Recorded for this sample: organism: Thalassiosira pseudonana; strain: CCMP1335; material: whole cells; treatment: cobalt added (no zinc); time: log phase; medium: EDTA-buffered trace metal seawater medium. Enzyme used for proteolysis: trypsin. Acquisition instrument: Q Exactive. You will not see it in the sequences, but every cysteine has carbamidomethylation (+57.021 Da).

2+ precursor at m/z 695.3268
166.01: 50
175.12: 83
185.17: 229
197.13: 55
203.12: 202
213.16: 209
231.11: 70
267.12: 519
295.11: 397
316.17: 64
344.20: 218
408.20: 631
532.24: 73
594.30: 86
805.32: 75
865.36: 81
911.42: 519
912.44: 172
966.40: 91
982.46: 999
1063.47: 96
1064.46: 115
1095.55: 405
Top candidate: M[Oxidation]FIASETSAFNR, probability 90%
PTMs: oxidation on M1 | Formula: C60H92N16O20S | Precursor error: -0.3 ppm | From protein: Glutamine--fructose-6-phosphate aminotransferase [isomerizing] (THAPSDRAFT_39696, B8BVN5)
Fragment assignments: 175.12 y_1, 231.11 b_2-CH4SO, 267.12 a_2, 295.11 b_2, 344.20 b_3-CH4SO, 408.20 b_3, 594.30 y_5, 911.42 y_8, 982.46 y_9, 1095.55 y_10